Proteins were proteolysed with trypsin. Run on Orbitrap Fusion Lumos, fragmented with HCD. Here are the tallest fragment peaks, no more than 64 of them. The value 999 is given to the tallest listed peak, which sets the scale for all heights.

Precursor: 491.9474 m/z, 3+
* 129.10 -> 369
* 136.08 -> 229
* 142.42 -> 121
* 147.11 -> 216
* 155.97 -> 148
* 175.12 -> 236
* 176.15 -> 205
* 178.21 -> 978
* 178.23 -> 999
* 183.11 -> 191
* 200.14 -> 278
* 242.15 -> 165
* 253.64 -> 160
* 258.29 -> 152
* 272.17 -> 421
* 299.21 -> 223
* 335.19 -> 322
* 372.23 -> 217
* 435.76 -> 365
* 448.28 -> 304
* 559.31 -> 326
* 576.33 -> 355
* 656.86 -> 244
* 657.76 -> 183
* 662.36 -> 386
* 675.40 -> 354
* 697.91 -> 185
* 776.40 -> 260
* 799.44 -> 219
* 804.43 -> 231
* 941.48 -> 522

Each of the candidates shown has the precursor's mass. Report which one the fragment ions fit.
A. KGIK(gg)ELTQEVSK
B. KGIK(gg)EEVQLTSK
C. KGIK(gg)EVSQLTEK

B fits best. Ion types: b and y; matched: 3 for A, 8 for B and 3 for C.

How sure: probable
Other possibilities: K(gg)GIKEEVQLTSK, unlikely
Peak identities under the best match:
129.10 → y1-H2O
147.11 → y1
299.21 → b3
335.19 → y3
448.28 → y4
559.31 → y5-NH3
576.33 → y5
675.40 → y6
799.44 → b6
804.43 → y7